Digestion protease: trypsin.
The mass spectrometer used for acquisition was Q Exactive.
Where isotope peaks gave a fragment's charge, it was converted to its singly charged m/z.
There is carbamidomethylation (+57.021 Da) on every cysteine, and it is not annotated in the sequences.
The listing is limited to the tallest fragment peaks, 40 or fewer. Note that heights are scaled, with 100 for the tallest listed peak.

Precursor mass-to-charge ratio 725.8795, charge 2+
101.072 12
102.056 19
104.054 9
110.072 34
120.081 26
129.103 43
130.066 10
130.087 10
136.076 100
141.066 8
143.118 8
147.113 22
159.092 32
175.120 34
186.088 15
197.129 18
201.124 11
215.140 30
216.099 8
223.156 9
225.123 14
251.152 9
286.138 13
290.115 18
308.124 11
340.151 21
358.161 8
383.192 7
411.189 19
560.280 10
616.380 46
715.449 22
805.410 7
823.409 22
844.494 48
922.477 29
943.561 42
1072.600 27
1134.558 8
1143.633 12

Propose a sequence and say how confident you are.
GSYAEVEVGATVLR [very high, 99%]

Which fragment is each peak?
m/z 136.076: imm(Y)
m/z 844.494: y8
m/z 616.380: y6
m/z 943.561: y9
m/z 175.120: y1
m/z 1072.600: y10
m/z 715.449: y7
m/z 340.151: internal EVE-H2O
m/z 102.056: imm(E)
m/z 290.115: b3-H2O
m/z 286.138: internal EVG
m/z 1143.633: y11
m/z 201.124: internal TV
m/z 308.124: b3
m/z 358.161: internal EVE

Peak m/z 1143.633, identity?
That's y11 at m/z 1143.633, in other words the last 11 residues (AEVEVGATVLR), charge 1+.

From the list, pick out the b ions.
b3.